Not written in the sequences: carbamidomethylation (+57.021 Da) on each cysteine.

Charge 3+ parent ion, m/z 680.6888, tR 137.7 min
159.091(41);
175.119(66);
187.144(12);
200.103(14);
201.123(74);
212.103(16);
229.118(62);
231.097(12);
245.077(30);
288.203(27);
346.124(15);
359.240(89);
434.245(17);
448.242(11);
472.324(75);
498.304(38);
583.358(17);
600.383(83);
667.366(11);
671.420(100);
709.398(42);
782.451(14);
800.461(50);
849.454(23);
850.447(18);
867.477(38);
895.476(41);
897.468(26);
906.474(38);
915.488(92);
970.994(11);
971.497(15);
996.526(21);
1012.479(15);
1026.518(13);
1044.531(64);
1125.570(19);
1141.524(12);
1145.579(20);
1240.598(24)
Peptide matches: no confident match
Observed mass: 2039.045 Da

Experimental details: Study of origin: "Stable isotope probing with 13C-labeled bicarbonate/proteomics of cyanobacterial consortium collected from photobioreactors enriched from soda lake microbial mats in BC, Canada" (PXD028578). Stable isotope probing with 13C-bicarbonate combined with metaproteomics was used to follow carbon transfer from the cyanobacterium Candidatus Phormidium alkaliphilum to heterotrophic members of an alkaliphilic soda-lake consortium. Cultures from a stirred photobioreactor received 2% 13C bicarbonate under a 16:8 h light:dark cycle. Samples were taken initially and at the end of each day and night over two days. Cell pellets lysed in SDT buffer with bead beating and heating; FASP tryptic digestion; nanoLC on 50 cm PepMap C18 column, 260 min gradient, Q Exactive Plus Orbitrap; 13C/12C of peptides by Calis-p. Conditions of this sample: organism: cyanobacterial consortium (Candidatus Phormidium alkaliphilum with heterotrophic bacteria); material: cell pellet; treatment: 13C-bicarbonate (2% 13C); setting: stirred photobioreactor, 16:8 h light:dark. For digestion, trypsin was used. The peptide ions were fragmented by HCD.